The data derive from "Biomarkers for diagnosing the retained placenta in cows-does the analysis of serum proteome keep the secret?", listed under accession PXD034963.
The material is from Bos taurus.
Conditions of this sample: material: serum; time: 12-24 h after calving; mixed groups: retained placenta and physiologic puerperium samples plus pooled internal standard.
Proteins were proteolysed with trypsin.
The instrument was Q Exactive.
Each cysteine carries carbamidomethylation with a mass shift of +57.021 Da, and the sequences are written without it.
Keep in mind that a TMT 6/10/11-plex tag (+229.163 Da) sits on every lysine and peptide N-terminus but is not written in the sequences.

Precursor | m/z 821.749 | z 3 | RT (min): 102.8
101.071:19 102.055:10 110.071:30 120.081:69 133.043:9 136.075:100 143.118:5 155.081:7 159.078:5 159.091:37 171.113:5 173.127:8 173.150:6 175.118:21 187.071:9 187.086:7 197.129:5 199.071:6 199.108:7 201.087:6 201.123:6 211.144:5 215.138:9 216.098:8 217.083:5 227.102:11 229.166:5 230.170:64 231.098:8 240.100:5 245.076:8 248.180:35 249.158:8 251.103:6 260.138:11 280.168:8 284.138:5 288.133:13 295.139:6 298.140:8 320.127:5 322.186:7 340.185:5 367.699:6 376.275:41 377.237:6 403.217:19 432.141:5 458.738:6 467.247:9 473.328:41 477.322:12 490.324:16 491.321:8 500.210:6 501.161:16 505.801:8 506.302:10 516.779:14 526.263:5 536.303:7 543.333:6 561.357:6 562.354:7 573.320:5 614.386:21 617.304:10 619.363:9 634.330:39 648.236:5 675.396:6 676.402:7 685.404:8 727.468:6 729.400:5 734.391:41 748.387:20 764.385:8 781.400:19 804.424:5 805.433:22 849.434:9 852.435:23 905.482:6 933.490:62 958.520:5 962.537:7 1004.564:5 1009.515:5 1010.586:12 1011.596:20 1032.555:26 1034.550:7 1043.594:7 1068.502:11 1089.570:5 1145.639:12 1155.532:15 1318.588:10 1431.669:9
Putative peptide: FIEDAQVLYSSEAFPTNFR
Certainty: very high
Close rivals: none
Modifications: only the fixed ones; Formula: C111[13C]4H168N25[15N]O34; Bond coverage: 15 of 18; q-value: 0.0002
Peaks accounted for: immonium Q (101.071), immonium E (102.055), immonium F (120.081), immonium Y (136.075), y1 (175.118), whole tag (230.170), y4-H2O(2+) (260.138), y2 (322.186), b1 (377.237), b2 (490.324), y5-NH3 (617.304), b3 (619.363), y5 (634.330), b4 (734.391), y6 (781.400), b5 (805.433), y7 (852.435), b6 (933.490), a7 (1004.564), b7 (1032.555), y9 (1068.502), b8 (1145.639), y10 (1155.532), y11 (1318.588), y12 (1431.669)